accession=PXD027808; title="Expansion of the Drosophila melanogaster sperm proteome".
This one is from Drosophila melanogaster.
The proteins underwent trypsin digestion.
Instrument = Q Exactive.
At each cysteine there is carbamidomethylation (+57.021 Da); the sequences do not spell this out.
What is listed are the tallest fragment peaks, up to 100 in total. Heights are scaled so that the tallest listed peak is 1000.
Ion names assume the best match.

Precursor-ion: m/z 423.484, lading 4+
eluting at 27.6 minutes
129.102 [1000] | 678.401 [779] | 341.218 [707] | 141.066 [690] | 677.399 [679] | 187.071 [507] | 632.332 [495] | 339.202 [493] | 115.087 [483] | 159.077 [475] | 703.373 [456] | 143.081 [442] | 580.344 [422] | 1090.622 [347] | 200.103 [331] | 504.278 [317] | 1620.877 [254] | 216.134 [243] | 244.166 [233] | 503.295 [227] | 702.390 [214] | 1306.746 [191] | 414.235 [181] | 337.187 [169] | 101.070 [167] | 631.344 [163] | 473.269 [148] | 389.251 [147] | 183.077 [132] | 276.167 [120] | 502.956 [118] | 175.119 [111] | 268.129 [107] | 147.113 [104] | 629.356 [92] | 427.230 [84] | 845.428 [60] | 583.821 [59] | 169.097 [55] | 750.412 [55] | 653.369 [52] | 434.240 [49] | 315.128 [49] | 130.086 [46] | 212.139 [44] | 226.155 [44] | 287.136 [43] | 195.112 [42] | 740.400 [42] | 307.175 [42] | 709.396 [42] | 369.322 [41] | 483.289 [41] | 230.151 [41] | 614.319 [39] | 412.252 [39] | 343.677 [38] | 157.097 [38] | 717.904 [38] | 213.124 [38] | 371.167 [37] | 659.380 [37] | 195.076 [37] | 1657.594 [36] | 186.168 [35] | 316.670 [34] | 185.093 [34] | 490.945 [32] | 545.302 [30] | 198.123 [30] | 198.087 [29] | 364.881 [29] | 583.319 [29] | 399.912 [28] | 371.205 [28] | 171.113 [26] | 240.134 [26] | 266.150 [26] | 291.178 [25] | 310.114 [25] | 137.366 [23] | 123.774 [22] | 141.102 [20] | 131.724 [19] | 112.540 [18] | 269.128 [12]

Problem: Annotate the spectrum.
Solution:
y1	147.113
y2	244.166
y3	341.218
y3++	171.113
y4	412.252
y5	483.289
y6	580.344
y7	677.399
y7++	339.202
y11	1090.622
y13++	653.369
b2	187.071
b13+++	427.230
y1-H2O	129.102
y1-NH3	130.086
y2-H2O	226.155
a2	159.077
internal-PAA	240.134
internal-PPA	266.150
internal-AQS	287.136
internal-DAQ	315.128
internal-PPAA	337.187
internal-KPST	414.235
internal-PPAAP	434.240
imm(Q)	101.070

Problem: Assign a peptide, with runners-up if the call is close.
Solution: ADAQSKPSTKPPAAPPK (confidence 0.99)

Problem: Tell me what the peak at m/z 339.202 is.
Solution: The peak at m/z 339.202 comes from y7++, that is, the last 7 residues (PPAAPPK), charge 2+.

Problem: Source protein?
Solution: 2-oxoglutarate dehydrogenase, mitochondrial (Ogdh2, Q95T35), residues 1080 to 1096; number of other genes with the same peptide: 1.

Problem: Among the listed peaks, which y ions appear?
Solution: y1, y2, y3, y4, y5, y6, y7, y11 and y13.

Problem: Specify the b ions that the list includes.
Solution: b2 and b13.